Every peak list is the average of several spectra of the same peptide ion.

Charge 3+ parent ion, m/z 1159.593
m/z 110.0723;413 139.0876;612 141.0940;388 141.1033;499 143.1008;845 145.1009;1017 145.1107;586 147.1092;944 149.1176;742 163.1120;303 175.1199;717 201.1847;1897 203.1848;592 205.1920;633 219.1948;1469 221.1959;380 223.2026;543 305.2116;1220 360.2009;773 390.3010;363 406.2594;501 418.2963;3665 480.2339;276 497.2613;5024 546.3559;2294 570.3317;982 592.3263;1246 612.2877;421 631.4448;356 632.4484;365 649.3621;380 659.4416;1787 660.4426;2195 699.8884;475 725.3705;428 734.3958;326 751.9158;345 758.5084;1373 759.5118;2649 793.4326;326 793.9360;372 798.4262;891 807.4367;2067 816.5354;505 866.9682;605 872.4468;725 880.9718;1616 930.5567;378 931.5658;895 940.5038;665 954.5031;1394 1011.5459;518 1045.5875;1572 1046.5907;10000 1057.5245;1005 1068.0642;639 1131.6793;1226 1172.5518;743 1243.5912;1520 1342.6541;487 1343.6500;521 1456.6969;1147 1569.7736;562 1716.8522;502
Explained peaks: 175.12 y1 +R, 360.20 y3 +GQ, 497.26 y4 +H, 612.29 y5 +D, 725.37 y6 +L, 872.45 y7 +F, 1057.52 y9 +NA, 1172.55 y10 +D, 1243.59 y11 +A, 1342.65 y12 +V, 1456.70 y13 +N, 1569.77 y14 +I, 1716.85 y15 +F, 406.26 b1 +[+304.2054]-T, 592.33 b3 +AD, 570.33 b5++ +K[+304.2054]D, 649.36 b7++ +SA, 699.89 b8++ +T, 807.44 b10++ +SQ, 880.97 b11++ +F, 954.50 b12++ +F, 1068.06 b14++ +IN, 480.23 y4-NH3, 734.40 b9-H2O++, 798.43 b10-H2O++, 110.07 H immonium, 305.21 intact tag, 1343.65 y12 13C
Hits: {"[+304.2054]-TADK[+304.2054]DSATSQFFINVADNAFLDHGQR": "99%"}
Modified residues: an iTRAQ 8-plex tag on the N-terminus and an iTRAQ 8-plex tag on K4; Monoisotopic mass: 3475.7582 Da; Stretches of unproven order: A2-D3, K4-D5, S6-A7, S9-Q10, N18-A19, G24-Q25

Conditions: In terms of species, the sample is from Escherichia coli. Peptides were fragmented with HCD.